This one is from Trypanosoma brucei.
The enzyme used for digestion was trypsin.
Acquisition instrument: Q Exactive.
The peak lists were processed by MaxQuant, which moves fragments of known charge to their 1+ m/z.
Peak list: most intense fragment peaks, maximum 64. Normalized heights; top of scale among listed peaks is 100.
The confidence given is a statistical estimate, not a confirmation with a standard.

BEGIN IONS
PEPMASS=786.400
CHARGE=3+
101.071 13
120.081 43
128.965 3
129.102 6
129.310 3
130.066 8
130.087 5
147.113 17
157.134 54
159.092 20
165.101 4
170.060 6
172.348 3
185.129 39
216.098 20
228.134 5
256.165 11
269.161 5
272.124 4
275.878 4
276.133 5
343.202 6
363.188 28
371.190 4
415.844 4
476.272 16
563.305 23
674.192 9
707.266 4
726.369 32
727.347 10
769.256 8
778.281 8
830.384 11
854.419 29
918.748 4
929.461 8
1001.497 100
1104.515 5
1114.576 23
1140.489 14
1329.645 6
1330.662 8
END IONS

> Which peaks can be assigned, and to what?
1001.497 y_8; 157.134 a_2; 120.081 immonium F; 185.129 b_2; 726.369 y_6; 854.419 y_7; 363.188 y_3; 1114.576 y_9; 563.305 y_5; 216.098 internal-SQ; 147.113 y_1; 476.272 y_4; 101.071 immonium Q; 256.165 b_3; 830.384 b_9; 130.066 y_2-NH3²⁺; 929.461 b_10; 343.202 b_4; 129.102 y_1-H2O; 130.087 y_1-NH3; 276.133 internal-FQ; 272.124 internal-VDG; 371.190 internal-VDGV

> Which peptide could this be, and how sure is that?
ALASSEVDGVVSQLFQYSLSEK
Confidence: 0.99

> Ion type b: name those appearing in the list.
b2, b3, b4, b9 and b10.